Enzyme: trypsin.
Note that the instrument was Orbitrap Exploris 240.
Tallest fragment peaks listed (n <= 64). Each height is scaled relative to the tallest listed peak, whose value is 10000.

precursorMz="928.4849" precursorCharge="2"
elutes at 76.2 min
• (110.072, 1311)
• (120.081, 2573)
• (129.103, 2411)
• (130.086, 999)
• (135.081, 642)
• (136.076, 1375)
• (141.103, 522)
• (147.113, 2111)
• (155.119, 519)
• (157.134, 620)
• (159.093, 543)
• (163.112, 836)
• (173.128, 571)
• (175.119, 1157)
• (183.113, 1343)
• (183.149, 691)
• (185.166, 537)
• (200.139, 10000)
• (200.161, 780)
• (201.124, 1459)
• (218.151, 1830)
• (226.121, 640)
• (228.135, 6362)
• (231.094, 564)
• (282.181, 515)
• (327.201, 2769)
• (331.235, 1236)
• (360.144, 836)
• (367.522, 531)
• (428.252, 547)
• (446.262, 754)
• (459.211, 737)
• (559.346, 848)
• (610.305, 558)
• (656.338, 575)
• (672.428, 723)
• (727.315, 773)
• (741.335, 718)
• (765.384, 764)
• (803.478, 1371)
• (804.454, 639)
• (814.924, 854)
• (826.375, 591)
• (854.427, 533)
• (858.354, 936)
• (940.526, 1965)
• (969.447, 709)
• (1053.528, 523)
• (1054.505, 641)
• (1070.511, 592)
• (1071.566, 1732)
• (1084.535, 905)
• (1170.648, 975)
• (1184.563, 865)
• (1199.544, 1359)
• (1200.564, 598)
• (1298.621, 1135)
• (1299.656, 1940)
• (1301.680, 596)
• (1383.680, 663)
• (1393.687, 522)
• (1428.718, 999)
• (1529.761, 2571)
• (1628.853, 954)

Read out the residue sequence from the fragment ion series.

The 2+ precursor ion, m/z 928.4849, has neutral mass 1854.955 Da.

y-ion series, C-terminus onward, starting at 19.018 (water plus a proton):
y1 147.113: +128.095 = K
y2 218.151: +71.038 = A
y3 331.235: +113.084 = L/I
y4 446.262: +115.027 = D
y5 559.346: +113.084 = L/I
y6 672.428: +113.082 = L/I
y7 803.478: +131.050 = M
y8 940.526: +137.048 = H
y9 1071.566: +131.040 = M
y10 1170.648: +99.082 = V
y12 1428.718: +258.070 = maybe E + E
y13 1529.761: +101.043 = T
Remainder from the last y ion to MH+: 326.20 = an unassigned stretch

From the N-terminus, the b series, with one proton (1.007) as its origin:
b2 228.135: +227.128 = a gap that fits A + R, or L/I + N, or Q + V (order open)
b3 327.201: +99.066 = V
b4 428.252: +101.051 = T
b(n) 1184.563: +756.311 = an unassigned stretch

Partial sequence: [gap 227.128]VT[gap 258.070]VMHMLLDLAK. L = Leu or Ile.

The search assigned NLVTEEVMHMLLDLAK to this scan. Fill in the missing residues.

227.128 Da is NL, whose residues add up to 227.127.
258.070 Da is EE, whose residues add up to 258.085.
Its calculated mass is 1854.958 Da, and the precursor gives 1854.955.

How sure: 99%
Ion assignments: 110.072 [Imm-H], 129.103 [y1-H2O], 130.086 [y1-NH3], 147.113 [y1], 200.139 [a2], 201.124 [y2-NH3], 218.151 [y2], 228.135 [b2], 327.201 [b3], 331.235 [y3], 428.252 [b4], 446.262 [y4], 459.211 [internal VTEE], 559.346 [y5], 672.428 [y6], 765.384 [y13 2+], 803.478 [y7], 814.924 [y14 2+], 940.526 [y8], 1071.566 [y9], 1170.648 [y10], 1184.563 [b10], 1299.656 [y11], 1393.687 [b12-NH3], 1428.718 [y12], 1529.761 [y13], 1628.853 [y14]